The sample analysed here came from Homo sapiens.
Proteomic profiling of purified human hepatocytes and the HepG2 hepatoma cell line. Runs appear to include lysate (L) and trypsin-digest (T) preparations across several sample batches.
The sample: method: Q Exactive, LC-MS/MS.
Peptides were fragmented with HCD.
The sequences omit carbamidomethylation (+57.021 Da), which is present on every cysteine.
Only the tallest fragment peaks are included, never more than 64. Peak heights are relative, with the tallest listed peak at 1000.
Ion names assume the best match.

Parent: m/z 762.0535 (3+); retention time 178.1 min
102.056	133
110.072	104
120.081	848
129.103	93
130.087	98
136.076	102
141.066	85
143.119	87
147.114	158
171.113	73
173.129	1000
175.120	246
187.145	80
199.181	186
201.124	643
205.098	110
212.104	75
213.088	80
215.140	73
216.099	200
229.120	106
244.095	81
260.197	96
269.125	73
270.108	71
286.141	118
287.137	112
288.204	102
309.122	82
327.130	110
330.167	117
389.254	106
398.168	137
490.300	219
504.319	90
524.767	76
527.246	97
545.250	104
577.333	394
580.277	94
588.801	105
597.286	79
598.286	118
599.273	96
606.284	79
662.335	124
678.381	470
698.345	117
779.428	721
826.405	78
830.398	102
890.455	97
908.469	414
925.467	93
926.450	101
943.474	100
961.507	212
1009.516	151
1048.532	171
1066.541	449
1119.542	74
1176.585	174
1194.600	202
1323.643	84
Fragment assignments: 102.056 is imm. E | 120.081 is imm. F | 143.119 is int AV-CO | 171.113 is int AV | 173.129 is a2+ | 175.120 is y1+ | 187.145 is int TL-CO | 201.124 is b2+ | 205.098 is int FG | 215.140 is int TL | 216.099 is int NT | 229.120 is int DL | 244.095 is int EN | 269.125 is int NTA-H2O | 286.141 is int AVD | 287.137 is int NTA | 288.204 is y2+ | 330.167 is b3+ | 389.254 is y3+ | 490.300 is y4+ | 524.767 is y10-H2O++ | 527.246 is b5-H2O+ | 577.333 is y5+ | 588.801 is y12-H2O++ | 598.286 is b6-H2O+ | 599.273 is b6-NH3+ | 662.335 is y13-H2O++ | 678.381 is y6+ | 698.345 is b7-NH3+ | 779.428 is y7+ | 830.398 is b8+ | 890.455 is y8-H2O+ | 908.469 is y8+ | 925.467 is b9-H2O+ | 926.450 is b9-NH3+ | 943.474 is b9+ | 1009.516 is y9+ | 1048.532 is y10-H2O+ | 1066.541 is y10+ | 1176.585 is y12-H2O+ | 1194.600 is y12+
Candidate: SLENTAVDLFGAGTETTSTTLR
Assignment confidence: very strong
Mods: none
Molecular formula: C96H158N26O38
Calculated mass: 2283.1230 Da
Precursor mass error: +6.8 ppm
Share of listed intensity explained: 79%
Backbone bonds with an ion: 15 of 21
From protein: Cytochrome P450 2C9 (CYP2C9, P11712)